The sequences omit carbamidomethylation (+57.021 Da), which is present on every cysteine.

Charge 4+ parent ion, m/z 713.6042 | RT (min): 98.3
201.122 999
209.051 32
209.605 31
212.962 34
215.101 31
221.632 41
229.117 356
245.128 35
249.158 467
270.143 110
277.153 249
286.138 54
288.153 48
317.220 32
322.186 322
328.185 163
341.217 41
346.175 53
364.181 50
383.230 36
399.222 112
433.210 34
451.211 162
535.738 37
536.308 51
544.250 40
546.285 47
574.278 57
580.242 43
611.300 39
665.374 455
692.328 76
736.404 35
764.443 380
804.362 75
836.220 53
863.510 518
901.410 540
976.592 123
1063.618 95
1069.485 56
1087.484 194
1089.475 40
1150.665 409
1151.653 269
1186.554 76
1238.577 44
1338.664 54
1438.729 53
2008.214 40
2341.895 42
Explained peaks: 322.19 y2; 574.28 y4; 804.36 y6; 901.41 y7; 451.21 y7++; 1087.48 y8; 544.25 y8++; 1186.55 y9; 229.12 b2; 328.19 b3; 399.22 b4; 1069.49 y8-H2O; 535.74 y8-NH3++; 201.12 a2; 215.10 internal VD; 245.13 internal PF; 286.14 internal AVD
ID: DIVAVDLTHPFAADTVVWPTEHDFR
Probability: 90%
Other possibilities: n/a
Mods: none
Further peaks fit a co-eluting peptide: YLSSLVVPFFVR, 2+, precursor 713.91. Ions: 277.15 b2; 665.37 y5; 764.44 y6; 863.51 y7; 976.59 y8; 1063.62 y9

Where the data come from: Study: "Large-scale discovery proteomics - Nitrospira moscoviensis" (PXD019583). The biological material was derived from Nitrospira moscoviensis. Sample details: run type: fraction series; strain: M-1; genome: NZ_CP011801.1; material: cells; medium: NOB mineral salts medium with nitrite; setting: membrane bioreactor, steady state; extract: soluble protein fraction, high pH reversed-phase fractionated; fraction: high pH fraction 8. Digestion: trypsin. Acquisition was done on Q Exactive.